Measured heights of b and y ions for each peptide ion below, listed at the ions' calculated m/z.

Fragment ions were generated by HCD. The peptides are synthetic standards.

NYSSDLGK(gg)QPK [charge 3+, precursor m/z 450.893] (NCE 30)
671.38 (100) = y5
244.17 (62) = y2
614.36 (40) = y4
392.74 (28) = y6++
784.47 (24) = y6
899.49 (20) = y7
372.22 (19) = y3
450.25 (19) = y7++
493.77 (19) = y8++
278.11 (18) = b2
307.68 (16) = y4++
537.28 (16) = y9++
147.11 (15) = y1
336.20 (12) = y5++
618.81 (11) = y10++
986.53 (7) = y8
567.20 (5) = b5
1073.56 (5) = y9
365.15 (4) = b3

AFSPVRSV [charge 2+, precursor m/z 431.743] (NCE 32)
644.37 (100) = y6
557.34 (75) = y5
279.17 (45) = y5++
219.11 (27) = b2
460.29 (23) = y4
361.22 (9) = y3
118.09 (6) = y1
306.14 (4) = b3
322.69 (4) = y6++
205.12 (3) = y2
791.44 (3) = y7

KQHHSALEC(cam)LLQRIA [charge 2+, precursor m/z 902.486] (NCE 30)
774.41 (100) = y13++
1273.69 (48) = y11
394.22 (30) = b3
531.28 (29) = b4
705.88 (27) = y12++
1410.75 (27) = y12
873.50 (21) = y7
801.42 (18) = b13++
838.44 (18) = y14++
1186.66 (18) = y10
857.96 (16) = b14++
1002.54 (16) = y8
1115.62 (15) = y9
487.30 (9) = y4
931.47 (9) = b8
359.24 (8) = y3
257.16 (7) = b2
618.31 (7) = b5
689.35 (7) = b6
802.43 (6) = b7
600.38 (4) = y5
1317.67 (4) = b11
1547.81 (4) = y13
546.26 (3) = b9++
659.34 (3) = b11++

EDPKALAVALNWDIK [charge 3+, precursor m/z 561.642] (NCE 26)
675.35 (100) = y5
859.47 (88) = y7
788.43 (79) = y6
725.38 (46) = b7
561.30 (39) = y4
895.49 (33) = b9
824.45 (27) = b8
260.20 (23) = y2
719.92 (16) = y13++
394.72 (11) = y6++
375.22 (10) = y3
958.54 (10) = y8
430.24 (9) = y7++
147.11 (8) = y1
245.08 (8) = b2
412.73 (8) = b8++
448.25 (8) = b9++
654.35 (6) = b6
363.20 (4) = b7++
479.77 (4) = y8++
338.18 (3) = y5++
561.81 (3) = b11++
1029.57 (3) = y9
541.26 (2) = b5
1008.57 (2) = b10

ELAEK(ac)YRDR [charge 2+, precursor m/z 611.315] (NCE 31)
175.12 (100) = y1
546.79 (85) = y8++
1047.51 (80) = b8
390.21 (57) = y5++
243.13 (29) = b2
490.25 (29) = y7++
290.15 (13) = y2
454.73 (12) = y6++
979.50 (11) = y7
314.17 (10) = b3
932.48 (9) = b7
609.31 (7) = y4
908.46 (5) = y6
613.32 (4) = b5
779.42 (4) = y5
443.21 (3) = b4
305.16 (1) = y4++

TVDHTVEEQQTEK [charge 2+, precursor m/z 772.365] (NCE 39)
147.11 (100) = y1
453.21 (84) = b4
377.20 (82) = y3
554.26 (81) = b5
201.12 (63) = b2
782.37 (56) = b7
1091.52 (49) = y9
911.41 (43) = b8
891.41 (42) = y7
990.47 (42) = y8
276.16 (37) = y2
653.33 (36) = b6
505.26 (34) = y4
762.36 (29) = y6
1039.47 (24) = b9
633.32 (23) = y5
316.15 (17) = b3
584.27 (13) = b10++
456.21 (12) = b8++
614.79 (10) = y10++
1228.58 (7) = y10
1343.61 (4) = y11
1167.53 (3) = b10
391.69 (2) = b7++

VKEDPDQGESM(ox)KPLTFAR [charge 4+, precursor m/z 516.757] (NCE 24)
626.82 (100) = y11++
533.79 (45) = y9++
342.66 (22) = b6++
684.32 (21) = b6
406.69 (19) = b7++
472.24 (19) = b4
598.31 (16) = y10++
690.85 (15) = y12++
531.60 (13) = y14+++
704.41 (12) = y6
655.65 (10) = y17+++
460.90 (8) = y12+++
494.27 (8) = y4
228.17 (7) = b2
393.22 (6) = y3
435.20 (5) = b8++
490.27 (5) = y8++
499.72 (4) = b9++
812.38 (4) = b7
352.71 (3) = y6++
418.22 (3) = y11+++
246.16 (2) = y2
285.15 (2) = b5++
356.20 (2) = y9+++
357.21 (2) = b3
416.76 (2) = y7++
499.25 (2) = y13+++
569.29 (2) = b5
607.36 (2) = y5
748.36 (2) = y13++
796.89 (2) = y14++
869.40 (2) = b8
236.62 (1) = b4++
247.64 (1) = y4++
832.50 (1) = y7

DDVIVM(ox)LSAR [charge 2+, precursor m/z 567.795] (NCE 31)
692.38 (100) = y6
330.13 (78) = b3
805.46 (63) = y7
593.31 (51) = y5
231.06 (45) = b2
446.27 (22) = y4
443.21 (17) = b4
333.19 (16) = y3
346.69 (12) = y6++
246.16 (10) = y2
904.53 (8) = y8
175.12 (7) = y1
403.23 (7) = y7++

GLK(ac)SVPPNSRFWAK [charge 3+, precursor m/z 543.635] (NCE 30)
551.79 (100) = y9++
644.84 (16) = y11++
729.90 (16) = y12++
341.22 (10) = b3
1102.58 (9) = y9
601.33 (8) = y10++
171.11 (7) = b2
503.27 (7) = y8++
1005.53 (6) = y8
147.11 (3) = y1
218.15 (2) = y2
428.25 (2) = b4

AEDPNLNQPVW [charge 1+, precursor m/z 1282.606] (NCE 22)
882.40 (100) = b8
1078.52 (33) = b10
967.50 (19) = y8
529.28 (14) = y4
643.32 (11) = y5
754.34 (10) = b7
401.22 (8) = y3
640.29 (8) = b6
1082.53 (8) = y9
756.40 (3) = y6
979.45 (3) = b9

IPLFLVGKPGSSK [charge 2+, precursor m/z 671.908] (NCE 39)
475.25 (100) = y5
211.14 (81) = b2
660.37 (32) = y7
759.44 (28) = y8
471.30 (25) = b4
872.52 (17) = y9
1019.59 (17) = y10
147.11 (11) = y1
324.23 (11) = b3
603.35 (7) = y6
1132.67 (7) = y11
234.14 (5) = y2
615.37 (5) = y12++
321.18 (4) = y3
378.20 (4) = y4
510.30 (4) = y10++
380.22 (2) = y8++
436.76 (2) = y9++
566.84 (2) = y11++
584.38 (2) = b5
1229.73 (1) = y12

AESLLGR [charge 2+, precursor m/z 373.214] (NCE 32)
545.34 (100) = y5
345.22 (34) = y3
201.09 (25) = b2
232.14 (20) = y2
458.31 (18) = y4
175.12 (13) = y1
674.38 (8) = y6
288.12 (4) = b3

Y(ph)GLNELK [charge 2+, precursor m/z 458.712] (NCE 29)
673.39 (100) = y6
503.28 (71) = y4
147.11 (52) = y1
260.20 (48) = y2
616.37 (43) = y5
301.06 (26) = b2
389.24 (15) = y3
657.23 (13) = b5
414.14 (8) = b3
528.19 (6) = b4
308.69 (2) = y5++
770.31 (2) = b6